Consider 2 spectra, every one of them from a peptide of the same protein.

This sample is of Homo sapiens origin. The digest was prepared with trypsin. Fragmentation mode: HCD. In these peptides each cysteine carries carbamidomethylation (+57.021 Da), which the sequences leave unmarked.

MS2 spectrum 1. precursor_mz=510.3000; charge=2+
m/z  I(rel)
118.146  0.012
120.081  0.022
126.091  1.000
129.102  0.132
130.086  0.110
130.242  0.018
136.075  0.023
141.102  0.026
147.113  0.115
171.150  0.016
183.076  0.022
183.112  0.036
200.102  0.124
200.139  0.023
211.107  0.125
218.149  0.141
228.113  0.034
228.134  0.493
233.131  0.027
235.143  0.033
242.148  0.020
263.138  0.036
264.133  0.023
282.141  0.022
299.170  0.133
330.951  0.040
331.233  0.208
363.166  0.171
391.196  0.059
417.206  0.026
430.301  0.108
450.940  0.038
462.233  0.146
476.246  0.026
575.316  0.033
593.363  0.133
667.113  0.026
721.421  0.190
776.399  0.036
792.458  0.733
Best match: (ac)-GKAQYVLAK, strong
Fragment ions: 129.10 is y1-H2O+, 130.09 is y1-NH3+, 136.08 is immonium Y, 147.11 is y1+, 200.10 is internal AQ, 200.14 is a2+, 211.11 is b2-NH3+, 218.15 is y2+, 228.13 is b2+, 235.14 is internal YV-CO, 263.14 is internal YV, 282.14 is b3-NH3+, 299.17 is b3+, 331.23 is y3+, 363.17 is internal AQY, 391.20 is internal QYV, 430.30 is y4+, 462.23 is internal AQYV, 593.36 is y5+, 721.42 is y6+, 792.46 is y7+

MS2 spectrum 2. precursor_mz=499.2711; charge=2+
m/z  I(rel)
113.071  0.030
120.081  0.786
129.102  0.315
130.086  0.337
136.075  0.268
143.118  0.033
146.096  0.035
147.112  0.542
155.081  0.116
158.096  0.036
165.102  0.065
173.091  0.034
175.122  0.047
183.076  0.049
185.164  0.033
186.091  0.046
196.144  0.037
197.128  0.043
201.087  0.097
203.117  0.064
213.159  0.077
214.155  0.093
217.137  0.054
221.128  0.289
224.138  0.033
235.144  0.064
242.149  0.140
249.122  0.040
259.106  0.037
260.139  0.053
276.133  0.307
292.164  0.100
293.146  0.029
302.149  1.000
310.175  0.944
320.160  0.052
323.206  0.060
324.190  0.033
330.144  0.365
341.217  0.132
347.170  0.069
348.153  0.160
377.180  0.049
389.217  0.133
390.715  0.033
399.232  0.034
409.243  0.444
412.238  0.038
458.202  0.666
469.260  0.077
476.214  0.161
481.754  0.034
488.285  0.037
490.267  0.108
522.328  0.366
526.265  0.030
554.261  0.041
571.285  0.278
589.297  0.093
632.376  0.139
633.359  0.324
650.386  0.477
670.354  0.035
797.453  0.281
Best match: (ac)-GTFQIVYK, very strong
Fragment ions: 120.08 is immonium F, 129.10 is y1-H2O+, 130.09 is y1-NH3+, 136.08 is immonium Y, 147.11 is y1+, 173.09 is a2+, 183.08 is b2-H2O+, 185.16 is internal IV-CO, 201.09 is b2+, 213.16 is internal IV, 214.16 is internal QI-CO, 221.13 is internal TF-CO, 242.15 is internal QI, 249.12 is internal TF, 276.13 is internal FQ, 292.16 is y2-H2O+, 293.15 is y2-NH3+, 310.18 is y2+, 320.16 is a3+, 330.14 is b3-H2O+, 341.22 is internal QIV, 348.15 is b3+, 377.18 is internal TFQ, 389.22 is internal FQI, 390.72 is y6-NH3++, 399.23 is y6++, 409.24 is y3+, 458.20 is b4-H2O+, 476.21 is b4+, 488.29 is internal FQIV, 490.27 is parent-H2O++, 522.33 is y4+, 571.29 is b5-H2O+, 589.30 is b5+, 633.36 is y5-NH3+, 650.39 is y5+, 670.35 is b6-H2O+, 797.45 is y6+

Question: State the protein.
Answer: THUMP domain-containing protein 1 (THUMPD1, Q9NXG2).

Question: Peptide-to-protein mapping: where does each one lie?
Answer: GKAQYVLAK (18-26), GTFQIVYK (194-201).

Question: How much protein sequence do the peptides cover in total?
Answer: Of the 353 residues in the protein, the peptides cover 17, or 5%.